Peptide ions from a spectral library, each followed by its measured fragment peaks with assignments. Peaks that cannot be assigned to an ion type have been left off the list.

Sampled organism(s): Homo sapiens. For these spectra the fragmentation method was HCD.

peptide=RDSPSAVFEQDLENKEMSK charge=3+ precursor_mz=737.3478
{"mz": 120.081, "int": 40.2} = immonium F
{"mz": 129.102, "int": 11.1} = y1-H2O
{"mz": 147.113, "int": 9.0} = y1
{"mz": 216.133, "int": 3.8} = y2-H2O
{"mz": 234.144, "int": 10.1} = y2
{"mz": 277.116, "int": 7.9} = internal FE
{"mz": 357.182, "int": 8.7} = b7²⁺
{"mz": 365.182, "int": 5.1} = y3
{"mz": 368.680, "int": 4.9} = y6²⁺
{"mz": 481.238, "int": 9.6} = y8-NH3²⁺
{"mz": 602.783, "int": 5.3} = y10-NH3²⁺
{"mz": 611.298, "int": 15.8} = y10²⁺
{"mz": 614.287, "int": 50.3} = b6
{"mz": 675.805, "int": 7.3} = y11²⁺
{"mz": 685.359, "int": 21.0} = a7
{"mz": 713.358, "int": 100.0} = b7
{"mz": 749.350, "int": 18.3} = y12²⁺
{"mz": 860.414, "int": 41.0} = b8
{"mz": 865.402, "int": 25.5} = y7
{"mz": 978.493, "int": 21.0} = y8
{"mz": 989.468, "int": 28.2} = b9
{"mz": 1093.519, "int": 22.8} = y9
{"mz": 1204.538, "int": 8.4} = y10-NH3
{"mz": 1221.588, "int": 8.5} = y10
{"mz": 1232.554, "int": 23.7} = b11
{"mz": 1350.626, "int": 10.0} = y11
{"mz": 1474.697, "int": 6.6} = b13
Chance of being right: 99%

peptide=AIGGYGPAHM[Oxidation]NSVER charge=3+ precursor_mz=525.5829
{"mz": 110.071, "int": 2.7} = immonium H
{"mz": 136.076, "int": 17.9} = immonium Y
{"mz": 157.133, "int": 94.9} = a2
{"mz": 175.118, "int": 13.4} = y1
{"mz": 185.128, "int": 19.5} = b2
{"mz": 278.111, "int": 2.2} = internal GGY
{"mz": 335.132, "int": 3.3} = internal GGYG
{"mz": 412.705, "int": 2.7} = b9²⁺
{"mz": 444.701, "int": 7.2} = y7²⁺
{"mz": 496.746, "int": 9.9} = y9-CH4SO²⁺
{"mz": 528.746, "int": 19.2} = y9²⁺
{"mz": 548.252, "int": 2.1} = y10-H2O²⁺
{"mz": 557.258, "int": 30.1} = y10²⁺
{"mz": 604.303, "int": 6.4} = y5
{"mz": 635.300, "int": 7.3} = y12-CH4SO²⁺
{"mz": 638.784, "int": 11.5} = y11²⁺
{"mz": 663.811, "int": 72.7} = y13-CH4SO²⁺
{"mz": 667.297, "int": 8.7} = y12²⁺
{"mz": 695.810, "int": 100.0} = y13²⁺
{"mz": 751.331, "int": 6.2} = y6
{"mz": 824.396, "int": 9.9} = b9
{"mz": 888.395, "int": 6.4} = y7
Chance of being right: 99%

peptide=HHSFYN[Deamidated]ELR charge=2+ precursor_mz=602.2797
{"mz": 102.055, "int": 13.1} = immonium E
{"mz": 110.072, "int": 100.0} = immonium H
{"mz": 112.087, "int": 2.6} = immonium R-NH3
{"mz": 120.081, "int": 46.0} = immonium F
{"mz": 136.076, "int": 79.6} = immonium Y
{"mz": 158.092, "int": 5.1} = y1-NH3
{"mz": 175.119, "int": 24.4} = y1
{"mz": 225.099, "int": 11.6} = internal HS
{"mz": 247.130, "int": 9.3} = a2
{"mz": 271.177, "int": 4.8} = y2-NH3
{"mz": 275.125, "int": 41.6} = b2
{"mz": 288.203, "int": 39.8} = y2
{"mz": 417.246, "int": 35.4} = y3
{"mz": 524.746, "int": 11.5} = y8-H2O²⁺
{"mz": 532.275, "int": 15.5} = y4
{"mz": 533.750, "int": 19.6} = y8²⁺
{"mz": 593.275, "int": 8.9} = precursor-H2O²⁺
{"mz": 593.776, "int": 13.0} = precursor-NH3²⁺
{"mz": 695.336, "int": 10.8} = y5
{"mz": 842.414, "int": 15.8} = y6
{"mz": 929.441, "int": 39.3} = y7
{"mz": 1066.489, "int": 12.3} = y8
Chance of being right: 99%

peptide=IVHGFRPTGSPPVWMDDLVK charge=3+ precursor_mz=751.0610
{"mz": 110.072, "int": 33.6} = immonium H
{"mz": 120.081, "int": 11.7} = immonium F
{"mz": 129.102, "int": 10.3} = y1-H2O
{"mz": 130.086, "int": 11.4} = y1-NH3
{"mz": 147.113, "int": 24.6} = y1
{"mz": 159.092, "int": 14.4} = immonium W
{"mz": 185.165, "int": 35.7} = a2
{"mz": 195.089, "int": 5.0} = internal HG
{"mz": 197.129, "int": 2.3} = internal PV
{"mz": 213.160, "int": 8.7} = b2
{"mz": 237.134, "int": 5.1} = internal VH
{"mz": 246.181, "int": 14.9} = y2
{"mz": 294.181, "int": 6.3} = internal PPV
{"mz": 332.209, "int": 5.9} = b3-H2O
{"mz": 350.219, "int": 31.9} = b3
{"mz": 359.266, "int": 10.3} = y3
{"mz": 362.101, "int": 7.2} = internal MDD
{"mz": 433.157, "int": 2.2} = internal WMD
{"mz": 474.292, "int": 13.3} = y4
{"mz": 498.257, "int": 5.5} = internal HGFR
{"mz": 517.774, "int": 15.2} = b10-H2O²⁺
{"mz": 526.786, "int": 13.1} = b10²⁺
{"mz": 548.183, "int": 9.6} = internal WMDD
{"mz": 551.783, "int": 2.8} = y9²⁺
{"mz": 566.306, "int": 6.4} = b11-H2O²⁺
{"mz": 575.314, "int": 7.1} = b11²⁺
{"mz": 589.319, "int": 7.4} = y5
{"mz": 600.312, "int": 38.9} = y10²⁺
{"mz": 623.838, "int": 2.8} = b12²⁺
{"mz": 673.371, "int": 16.1} = b13²⁺
{"mz": 680.345, "int": 68.0} = y18³⁺
{"mz": 680.678, "int": 100.0} = y18³⁺ 13C
{"mz": 710.405, "int": 2.6} = b6
{"mz": 713.366, "int": 7.7} = y19³⁺
{"mz": 720.359, "int": 15.9} = y6
{"mz": 726.330, "int": 2.3} = internal PPVWMD
{"mz": 744.299, "int": 2.1} = internal PVWMDD
{"mz": 766.411, "int": 6.9} = b14²⁺
{"mz": 831.933, "int": 2.4} = b15²⁺
{"mz": 888.420, "int": 2.3} = y7-H2O
{"mz": 906.438, "int": 28.6} = y7
{"mz": 922.973, "int": 5.0} = y16²⁺
{"mz": 923.477, "int": 7.6} = y16²⁺ 13C
{"mz": 946.963, "int": 17.0} = b17²⁺
{"mz": 947.465, "int": 22.6} = b17²⁺ 13C
{"mz": 951.482, "int": 51.0} = y17²⁺
{"mz": 951.984, "int": 68.6} = y17²⁺ 13C
{"mz": 1005.505, "int": 8.3} = y8
{"mz": 1011.008, "int": 2.1} = y18-H2O²⁺
{"mz": 1020.012, "int": 34.6} = y18²⁺
{"mz": 1020.515, "int": 56.7} = y18²⁺ 13C
{"mz": 1024.573, "int": 10.4} = a10
{"mz": 1034.552, "int": 18.2} = b10-H2O
{"mz": 1052.560, "int": 21.6} = b10
{"mz": 1069.553, "int": 5.1} = y19²⁺
{"mz": 1102.563, "int": 26.6} = y9
{"mz": 1199.620, "int": 7.4} = y10
Chance of being right: 99%

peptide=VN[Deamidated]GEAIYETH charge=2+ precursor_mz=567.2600
{"mz": 102.055, "int": 22.4} = immonium E
{"mz": 110.072, "int": 60.9} = immonium H
{"mz": 136.076, "int": 100.0} = immonium Y
{"mz": 156.077, "int": 68.9} = y1
{"mz": 215.102, "int": 13.5} = b2
{"mz": 239.115, "int": 16.5} = y2-H2O
{"mz": 257.124, "int": 41.4} = y2
{"mz": 302.098, "int": 22.4} = internal N[Deamidated]GE
{"mz": 368.158, "int": 11.5} = y3-H2O
{"mz": 373.135, "int": 28.2} = internal N[Deamidated]GEA
{"mz": 386.169, "int": 13.9} = y3
{"mz": 394.161, "int": 12.1} = internal YET
{"mz": 401.167, "int": 6.3} = b4
{"mz": 549.230, "int": 54.0} = y4
{"mz": 662.314, "int": 31.1} = y5
{"mz": 733.352, "int": 28.1} = y6
{"mz": 919.411, "int": 10.0} = y8
{"mz": 1016.430, "int": 6.6} = y9-H2O
{"mz": 1034.443, "int": 40.0} = y9
Chance of being right: 99%